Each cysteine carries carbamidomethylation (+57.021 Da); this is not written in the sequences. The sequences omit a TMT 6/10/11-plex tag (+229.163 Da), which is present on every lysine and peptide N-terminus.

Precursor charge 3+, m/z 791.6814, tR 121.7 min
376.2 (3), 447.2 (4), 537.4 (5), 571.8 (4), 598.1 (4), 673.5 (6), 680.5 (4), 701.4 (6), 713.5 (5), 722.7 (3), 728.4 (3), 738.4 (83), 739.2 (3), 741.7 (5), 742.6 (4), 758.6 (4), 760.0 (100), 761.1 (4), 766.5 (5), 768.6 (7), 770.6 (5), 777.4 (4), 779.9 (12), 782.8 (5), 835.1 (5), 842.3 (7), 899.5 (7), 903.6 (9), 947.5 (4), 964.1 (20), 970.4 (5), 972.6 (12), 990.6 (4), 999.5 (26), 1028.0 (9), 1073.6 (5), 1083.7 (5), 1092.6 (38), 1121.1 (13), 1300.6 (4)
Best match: DNLTLWTSDQQDEEAGEGN with a sodium ion in place of a proton (+21.982 Da) (unlocalised), tentative
Fragment annotation: y4 (376.2), y5 (447.2), y8 (842.3), y9 (970.4), y12 (1300.6), b4 (673.5), b6 (972.6), b7 (1073.6), b11++ (766.5), b12++ (835.1), b13++ (899.5), b14++ (964.1), b15++ (999.5), b16++ (1028.0), b17++ (1092.6), b18++ (1121.1), b5-H2O (768.6), b15-H2O++ (990.6), b17-H2O++ (1083.7), a5 (758.6)

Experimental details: Sample species: Homo sapiens. Recorded for this sample: run type: fraction series; strain: Jurkat; material: cells; health: T-cell acute lymphoblastic leukemia cell line; time: 4 hours; tmt channels: vehicle (DMSO) x3, ALV1 1 µM, ALV2 1 µM; fraction: 16. The digestion used trypsin. Mass spectrometer Orbitrap Fusion Lumos, fragmentation CID. MS2 resolution: low (0.5 m/z tolerance).